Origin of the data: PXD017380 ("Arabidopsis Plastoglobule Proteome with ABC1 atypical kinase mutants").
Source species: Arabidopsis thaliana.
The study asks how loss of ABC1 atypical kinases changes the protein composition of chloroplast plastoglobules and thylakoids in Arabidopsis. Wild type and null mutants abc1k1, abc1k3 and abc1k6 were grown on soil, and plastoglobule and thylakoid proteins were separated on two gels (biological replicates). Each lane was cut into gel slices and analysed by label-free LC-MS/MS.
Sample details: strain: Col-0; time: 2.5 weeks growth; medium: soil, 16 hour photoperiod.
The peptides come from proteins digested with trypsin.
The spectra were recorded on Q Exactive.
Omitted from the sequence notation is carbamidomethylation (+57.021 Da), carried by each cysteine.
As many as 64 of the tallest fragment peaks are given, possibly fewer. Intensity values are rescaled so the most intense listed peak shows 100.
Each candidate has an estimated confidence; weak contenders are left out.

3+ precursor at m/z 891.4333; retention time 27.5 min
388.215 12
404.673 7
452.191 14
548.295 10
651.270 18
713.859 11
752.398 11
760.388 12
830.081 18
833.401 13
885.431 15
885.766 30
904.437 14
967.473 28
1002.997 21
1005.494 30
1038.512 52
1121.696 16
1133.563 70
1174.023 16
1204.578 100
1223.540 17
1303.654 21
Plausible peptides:
1) QGPGEQAAGSASEAKVAGATASASAESGPK 90%
Modified residues: none | Molecular formula: C108H178N34O45 | Theoretical neutral mass: 2671.2685 Da | Error: +3.6 ppm | Matched intensity: 79% | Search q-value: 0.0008 | Precursor neutral mass: 2671.278 Da | Residues the ladder does not order: Q1-Q6, G9-K15, G18-A19, S22-E26, S27-K30
Annotated peaks:
388.215 12 y_4
404.673 7 unassigned
452.191 14 unassigned
548.295 10 unassigned
651.270 18 b_7-17
713.859 11 unassigned
752.398 11 unassigned
760.388 12 unassigned
830.081 18 unassigned
833.401 13 y_9
885.431 15 precursor-18^3+
885.766 30 precursor-17^3+
904.437 14 y_10
967.473 28 y_22^2+
1002.997 21 y_23^2+
1005.494 30 y_11
1038.512 52 y_24^2+
1121.696 16 unassigned
1133.563 70 y_13
1174.023 16 unassigned
1204.578 100 y_14
1223.540 17 b_14-18
1303.654 21 y_15